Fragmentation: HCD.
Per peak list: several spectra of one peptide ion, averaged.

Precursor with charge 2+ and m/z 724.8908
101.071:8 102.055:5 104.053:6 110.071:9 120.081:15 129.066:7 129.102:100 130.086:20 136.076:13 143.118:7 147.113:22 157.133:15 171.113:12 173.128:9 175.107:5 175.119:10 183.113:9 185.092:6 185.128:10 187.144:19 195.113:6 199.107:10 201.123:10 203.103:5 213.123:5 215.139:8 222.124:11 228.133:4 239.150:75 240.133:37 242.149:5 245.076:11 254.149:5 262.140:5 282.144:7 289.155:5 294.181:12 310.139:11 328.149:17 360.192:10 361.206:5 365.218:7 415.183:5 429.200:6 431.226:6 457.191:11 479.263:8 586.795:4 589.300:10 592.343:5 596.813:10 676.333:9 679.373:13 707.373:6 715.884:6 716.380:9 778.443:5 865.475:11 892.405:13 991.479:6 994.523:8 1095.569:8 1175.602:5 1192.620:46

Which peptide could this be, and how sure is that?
{"QKPTESVSLNAFK": "99%"}

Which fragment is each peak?
129.102 y1-18, 239.150 b2-18, 1192.620 y11, 240.133 b2-17, 147.113 y1, 130.086 y1-17, 328.149 internal PTE, 120.081 immonium F, 679.373 y6, 294.181 y2, 171.113 internal PT-28, 865.475 y8, 310.139 internal PTE-18, 201.123 internal SL, 596.813 y11^2, 199.107 internal PT, 173.128 internal SL-28, 716.380 precursor-17^2, 183.113 internal SL-18, 479.263 y4, 994.523 y9, 1095.569 y10, 101.071 a1, 365.218 y3, 715.884 precursor-18^2, 592.343 y5, 1175.602 y11-17, 415.183 internal PTES, 778.443 y7, 102.055 immonium E, 228.133 internal LN

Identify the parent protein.
Dipeptide and tripeptide permease A (dtpA, P77304), residues 6 to 18.

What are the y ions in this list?
y1, y2, y3, y4, y5, y6, y7, y8, y9, y10 and y11.

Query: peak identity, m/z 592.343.
m/z 592.343: y5, the last 5 residues (LNAFK), charge 1+.